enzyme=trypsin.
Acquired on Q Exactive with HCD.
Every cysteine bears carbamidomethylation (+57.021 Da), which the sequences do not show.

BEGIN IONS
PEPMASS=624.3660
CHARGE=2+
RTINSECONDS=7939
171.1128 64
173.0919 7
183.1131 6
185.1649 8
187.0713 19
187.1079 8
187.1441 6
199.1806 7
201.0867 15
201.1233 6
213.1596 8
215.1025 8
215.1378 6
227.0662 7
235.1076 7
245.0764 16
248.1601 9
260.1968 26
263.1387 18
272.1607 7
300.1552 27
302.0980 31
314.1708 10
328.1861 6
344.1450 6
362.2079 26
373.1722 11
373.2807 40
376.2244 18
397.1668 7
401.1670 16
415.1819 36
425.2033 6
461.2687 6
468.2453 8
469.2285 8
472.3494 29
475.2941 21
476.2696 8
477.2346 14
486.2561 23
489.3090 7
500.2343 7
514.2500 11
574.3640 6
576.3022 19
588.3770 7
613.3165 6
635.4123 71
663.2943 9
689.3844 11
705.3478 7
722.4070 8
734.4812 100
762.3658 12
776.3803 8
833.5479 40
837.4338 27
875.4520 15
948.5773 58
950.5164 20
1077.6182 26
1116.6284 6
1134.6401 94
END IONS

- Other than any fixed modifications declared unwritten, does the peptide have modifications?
  No, none.

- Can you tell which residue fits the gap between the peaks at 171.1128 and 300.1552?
  Difference 129.0424, in line with glutamate (E) (residue mass 129.0426).

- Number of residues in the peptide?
  11 residues.

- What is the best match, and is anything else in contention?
    LGEDVVYVLIK (near certain, 99%)

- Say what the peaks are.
  734.4812 y(6)
1134.6401 y(10)
635.4123 y(5)
171.1128 b(2)
948.5773 y(8)
833.5479 y(7)
373.2807 y(3)
415.1819 b(4)
302.0980 internal GED
472.3494 y(4)
300.1552 b(3)
1077.6182 y(9)
260.1968 y(2)
362.2079 internal VVY
486.2561 a(5)
475.2941 internal VYVL
187.0713 internal GE
263.1387 internal VY
376.2244 internal YVL
245.0764 internal ED
401.1670 internal GEDV
875.4520 b(8)
477.2346 internal DVVY
514.2500 b(5)
314.1708 internal DVV
187.1079 internal DV-CO
215.1025 internal DV
185.1649 internal VL-CO
213.1596 internal VL
776.3803 b(7)
272.1607 a(3)
489.3090 internal YVLI
227.0662 internal ED-H2O
1116.6284 y(10)-H2O
344.1450 internal EDV
613.3165 b(6)
Probable second peptide in the scan: EAVIDFVLDTK, charge 2, m/z 625.34; its peaks: b(2) 201.0867, y(2) 248.1601, y(4) 476.2696, y(6) 722.4070, y(7) 837.4338, y(8) 950.5164